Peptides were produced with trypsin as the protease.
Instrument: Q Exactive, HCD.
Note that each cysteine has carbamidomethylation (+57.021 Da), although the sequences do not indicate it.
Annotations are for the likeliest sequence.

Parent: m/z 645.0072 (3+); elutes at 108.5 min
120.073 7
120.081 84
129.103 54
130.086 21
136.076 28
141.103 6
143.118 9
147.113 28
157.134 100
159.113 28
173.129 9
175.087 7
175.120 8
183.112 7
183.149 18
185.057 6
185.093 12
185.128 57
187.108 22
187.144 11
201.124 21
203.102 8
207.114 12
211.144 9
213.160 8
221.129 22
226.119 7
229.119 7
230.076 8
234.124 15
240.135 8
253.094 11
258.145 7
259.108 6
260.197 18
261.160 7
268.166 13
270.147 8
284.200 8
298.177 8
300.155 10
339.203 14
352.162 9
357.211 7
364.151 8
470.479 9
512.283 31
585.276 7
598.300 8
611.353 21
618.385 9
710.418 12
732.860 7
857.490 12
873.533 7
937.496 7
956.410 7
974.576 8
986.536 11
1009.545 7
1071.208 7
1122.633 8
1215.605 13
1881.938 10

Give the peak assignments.
147.113 → y1
260.197 → y2
512.283 → y4
611.353 → y5
710.418 → y6
857.490 → y7
986.536 → y8
1215.605 → y10
185.128 → b2
284.200 → b3
129.103 → y1-H2O
130.086 → y1-NH3
357.211 → y3-H2O
157.134 → a2
159.113 → int. VS-CO
173.129 → int. VT-CO
183.112 → int. VT-H2O
187.108 → int. VS
201.124 → int. VT
213.160 → int. IV
229.119 → int. DI
230.076 → int. DN
253.094 → int. HD
352.162 → int. VHD
364.151 → int. TFD
120.081 → Imm-F

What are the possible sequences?
AIVSVTFDNEFVVHDIK
Confidence: 99%
Other contenders: none

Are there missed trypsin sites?
Zero missed sites.

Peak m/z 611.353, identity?
Peak m/z 611.353 -> y5: the last 5 residues (VHDIK), charge 1+.

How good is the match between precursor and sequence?
The theoretical m/z is 645.0070, which gives an error of +0.3 ppm.